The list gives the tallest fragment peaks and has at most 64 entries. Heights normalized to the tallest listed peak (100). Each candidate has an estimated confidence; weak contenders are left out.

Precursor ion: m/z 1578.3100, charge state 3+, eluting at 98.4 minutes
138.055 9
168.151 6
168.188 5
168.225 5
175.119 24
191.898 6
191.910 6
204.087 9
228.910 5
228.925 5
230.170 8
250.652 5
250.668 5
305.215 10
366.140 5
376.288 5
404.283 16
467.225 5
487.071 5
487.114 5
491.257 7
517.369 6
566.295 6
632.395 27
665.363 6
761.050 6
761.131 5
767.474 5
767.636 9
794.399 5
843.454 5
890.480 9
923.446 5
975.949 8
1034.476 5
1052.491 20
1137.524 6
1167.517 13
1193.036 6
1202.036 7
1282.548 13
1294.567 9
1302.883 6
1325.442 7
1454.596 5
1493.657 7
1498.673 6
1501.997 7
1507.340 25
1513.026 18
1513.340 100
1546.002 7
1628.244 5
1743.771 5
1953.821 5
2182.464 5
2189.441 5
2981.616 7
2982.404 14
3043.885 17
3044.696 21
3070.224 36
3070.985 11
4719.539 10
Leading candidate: [+304.2071]-VLDEEGS[+79.9663]EREFEEDS[+79.9663]DEK[+304.2071]EEEGDDDEEEVVYER (good, 90%)
Mods: a TMTpro tag on the N-terminus, phosphorylation on S7, phosphorylation on S15 and a TMTpro tag on K18
Share of listed intensity explained: 31%
Backbone bonds with an ion: 16 of 32
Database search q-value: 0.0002
Taxon: Mus musculus
Order not shown by the fragments: G6-D16, K18-E21, G22-D23, Y31-E32
Fragment matches: 175.119 is y1, 467.225 is y3, 566.295 is y4, 665.363 is y5, 794.399 is y6, 923.446 is y7, 1052.491 is y8, 1167.517 is y9, 1282.548 is y10, 1454.596 is y12, 1137.524 is y16 2+, 1202.036 is y17 2+, 404.283 is b1, 517.369 is b2, 632.395 is b3, 890.480 is b5, 1034.476 is y8-H2O, 1193.036 is y17-H2O 2+, 975.949 is b14-H3PO4 2+, 376.288 is a1, 305.215 is cleaved tag

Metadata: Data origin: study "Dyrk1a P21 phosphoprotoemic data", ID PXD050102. Sample organism: Mus musculus. Sample details: material: whole brain; time: postnatal day 21; extract: phosphopeptide immunoaffinity enrichment. Digestion enzyme: trypsin. Fragmentation was carried out by HCD, with Orbitrap Fusion as the instrument.